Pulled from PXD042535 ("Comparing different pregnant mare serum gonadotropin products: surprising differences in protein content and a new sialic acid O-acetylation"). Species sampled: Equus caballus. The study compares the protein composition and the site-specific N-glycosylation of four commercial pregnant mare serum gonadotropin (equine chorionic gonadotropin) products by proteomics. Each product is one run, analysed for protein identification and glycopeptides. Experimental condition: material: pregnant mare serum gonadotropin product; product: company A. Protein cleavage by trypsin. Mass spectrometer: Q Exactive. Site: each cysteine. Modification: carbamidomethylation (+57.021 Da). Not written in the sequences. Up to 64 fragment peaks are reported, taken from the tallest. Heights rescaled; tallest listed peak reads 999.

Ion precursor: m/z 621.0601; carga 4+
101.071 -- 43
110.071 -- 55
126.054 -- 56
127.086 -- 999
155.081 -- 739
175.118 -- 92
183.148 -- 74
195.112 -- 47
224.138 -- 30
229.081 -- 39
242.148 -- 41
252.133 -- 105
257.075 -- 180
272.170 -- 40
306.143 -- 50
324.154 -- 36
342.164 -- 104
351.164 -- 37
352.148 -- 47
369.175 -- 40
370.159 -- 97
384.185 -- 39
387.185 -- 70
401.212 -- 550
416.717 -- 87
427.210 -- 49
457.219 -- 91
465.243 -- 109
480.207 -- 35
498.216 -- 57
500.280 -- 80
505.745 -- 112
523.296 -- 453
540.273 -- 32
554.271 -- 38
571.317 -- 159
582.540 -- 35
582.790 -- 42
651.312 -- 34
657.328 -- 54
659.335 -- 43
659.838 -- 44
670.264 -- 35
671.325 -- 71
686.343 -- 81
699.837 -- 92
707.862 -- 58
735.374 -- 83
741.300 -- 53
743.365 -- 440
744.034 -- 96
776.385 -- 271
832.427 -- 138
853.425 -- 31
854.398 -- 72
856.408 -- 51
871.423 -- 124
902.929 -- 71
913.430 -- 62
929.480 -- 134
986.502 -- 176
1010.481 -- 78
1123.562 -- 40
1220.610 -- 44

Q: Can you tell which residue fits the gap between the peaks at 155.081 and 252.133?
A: A residue mass of 97.053, that of proline (P), matches the observed gap of 97.052.

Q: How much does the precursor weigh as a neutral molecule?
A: In daltons, 2480.211, from (m/z − 1.00728) × 4.

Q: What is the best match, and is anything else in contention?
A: GPPPLGPCPHGPPPHGPPPDGPPPR
Chance of being right: 99%

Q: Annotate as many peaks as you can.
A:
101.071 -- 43 ?
110.071 -- 55 H immonium
126.054 -- 56 ?
127.086 -- 999 a2
155.081 -- 739 b2
175.118 -- 92 y1
183.148 -- 74 ?
195.112 -- 47 internal PP
224.138 -- 30 a3
229.081 -- 39 ?
242.148 -- 41 ?
252.133 -- 105 b3
257.075 -- 180 ?
272.170 -- 40 y2
306.143 -- 50 ?
324.154 -- 36 ?
342.164 -- 104 ?
351.164 -- 37 ?
352.148 -- 47 ?
369.175 -- 40 ?
370.159 -- 97 ?
384.185 -- 39 ?
387.185 -- 70 ?
401.212 -- 550 ?
416.717 -- 87 y8^2
427.210 -- 49 ?
457.219 -- 91 ?
465.243 -- 109 y9^2
480.207 -- 35 ?
498.216 -- 57 ?
500.280 -- 80 ?
505.745 -- 112 b10^2
523.296 -- 453 y5
540.273 -- 32 ?
554.271 -- 38 ?
571.317 -- 159 ?
582.540 -- 35 y23^4
582.790 -- 42 y23^4 iso1
651.312 -- 34 ?
657.328 -- 54 ?
659.335 -- 43 y13^2
659.838 -- 44 y13^2 iso1
670.264 -- 35 ?
671.325 -- 71 ?
686.343 -- 81 ?
699.837 -- 92 ?
707.862 -- 58 y14^2
735.374 -- 83 y7
741.300 -- 53 ?
743.365 -- 440 ?
744.034 -- 96 y22^3
776.385 -- 271 ?
832.427 -- 138 y8
853.425 -- 31 y17^2
854.398 -- 72 ?
856.408 -- 51 ?
871.423 -- 124 ?
902.929 -- 71 ?
913.430 -- 62 ?
929.480 -- 134 y9
986.502 -- 176 y10
1010.481 -- 78 b10
1123.562 -- 40 y11
1220.610 -- 44 y12